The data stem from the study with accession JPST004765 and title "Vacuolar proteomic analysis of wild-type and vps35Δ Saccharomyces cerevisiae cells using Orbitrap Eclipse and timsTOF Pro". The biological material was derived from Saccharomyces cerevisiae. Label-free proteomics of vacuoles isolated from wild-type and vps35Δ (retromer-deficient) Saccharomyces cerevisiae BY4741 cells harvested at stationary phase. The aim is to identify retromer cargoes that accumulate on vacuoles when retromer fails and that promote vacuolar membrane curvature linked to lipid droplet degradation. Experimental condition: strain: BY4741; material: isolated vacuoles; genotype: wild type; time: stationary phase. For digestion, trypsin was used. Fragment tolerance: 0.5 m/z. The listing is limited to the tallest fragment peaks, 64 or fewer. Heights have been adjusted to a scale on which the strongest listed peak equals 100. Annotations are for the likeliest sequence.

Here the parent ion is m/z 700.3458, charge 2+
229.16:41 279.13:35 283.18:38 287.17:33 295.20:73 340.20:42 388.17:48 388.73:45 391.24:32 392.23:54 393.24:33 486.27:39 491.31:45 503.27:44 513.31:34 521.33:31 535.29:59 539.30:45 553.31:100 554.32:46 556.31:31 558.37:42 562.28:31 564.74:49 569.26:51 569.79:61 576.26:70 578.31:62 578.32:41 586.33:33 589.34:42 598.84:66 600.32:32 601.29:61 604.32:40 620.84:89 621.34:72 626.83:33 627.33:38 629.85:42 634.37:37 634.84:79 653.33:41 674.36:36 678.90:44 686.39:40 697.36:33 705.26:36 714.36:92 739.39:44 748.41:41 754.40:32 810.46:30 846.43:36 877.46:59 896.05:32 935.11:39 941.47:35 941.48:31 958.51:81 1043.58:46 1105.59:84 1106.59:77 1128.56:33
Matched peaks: 295.20 [y2 +YL] | 589.34 [y4 +FF] | 686.39 [y5 +P] | 229.16 [b2 +ID] | 714.36 [b6] | 958.51 [b8 +PF] | 1105.59 [b9 +F] | 340.20 [b3-H2O] | 586.33 [b5 or y9++]
Ranking:
  IDENNKPFFYL, secure
Calculated monoisotopic mass: 1398.6820 Da
Precursor error: -3.5 ppm
Share of listed intensity explained: 17%
Backbone bonds with an ion: 5 of 10
Species: Saccharomyces cerevisiae
Order not fixed by the main ion series: I1-D2, E3-K6, Y10-L11